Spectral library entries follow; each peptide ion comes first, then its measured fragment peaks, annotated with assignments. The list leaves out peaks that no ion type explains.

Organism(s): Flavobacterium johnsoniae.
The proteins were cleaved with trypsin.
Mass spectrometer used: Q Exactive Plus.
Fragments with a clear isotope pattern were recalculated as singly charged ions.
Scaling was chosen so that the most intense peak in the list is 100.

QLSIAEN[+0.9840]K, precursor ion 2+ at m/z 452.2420
84.045 (I=57) <immonium E-18>
84.081 (I=66) <immonium K-17>
86.097 (I=100) <immonium L/I>
101.071 (I=10) <a1>
102.055 (I=23) <immonium E>
129.102 (I=70) <y1-18>
130.086 (I=50) <y1-17>
147.113 (I=75) <y1>
262.140 (I=17) <y2>
462.219 (I=26) <y4>
575.302 (I=43) <y5>
Assignment confidence: 95%